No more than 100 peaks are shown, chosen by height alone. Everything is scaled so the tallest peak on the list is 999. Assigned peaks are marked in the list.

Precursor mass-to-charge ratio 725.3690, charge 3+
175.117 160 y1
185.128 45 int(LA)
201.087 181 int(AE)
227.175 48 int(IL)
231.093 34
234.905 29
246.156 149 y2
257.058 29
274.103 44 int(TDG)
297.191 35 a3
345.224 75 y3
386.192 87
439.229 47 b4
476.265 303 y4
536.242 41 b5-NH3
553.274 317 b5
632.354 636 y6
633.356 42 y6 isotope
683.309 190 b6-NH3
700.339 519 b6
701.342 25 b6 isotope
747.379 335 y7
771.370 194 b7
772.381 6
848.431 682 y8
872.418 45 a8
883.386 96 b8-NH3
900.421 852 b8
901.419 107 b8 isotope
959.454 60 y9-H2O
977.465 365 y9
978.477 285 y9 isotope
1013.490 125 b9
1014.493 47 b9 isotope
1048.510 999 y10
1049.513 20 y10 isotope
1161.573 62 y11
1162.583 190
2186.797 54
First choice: (+26.02)-QGLNNFAEILAETDGVMVAR - fairly high
Calculated monoisotopic mass: 2173.0838 Da | Bond coverage: 15 of 19 | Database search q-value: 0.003 | Protein: Pyruvate kinase (SMACR_04927, A0A8S8ZME6) | Residues: 258-277 | Residues the ladder does not order: Q1-N4, G15-V16

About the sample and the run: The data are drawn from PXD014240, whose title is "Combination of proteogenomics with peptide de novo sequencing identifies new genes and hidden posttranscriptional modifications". Taxon: Sordaria macrospora. Sample conditions: strain: R19027 (wild type); genotype: wild type; genome: PRJNA391581; material: mycelium; time: 7 days; medium: BMM liquid medium; method: trypsin digestion, pH 8. Protease for the digest: trypsin.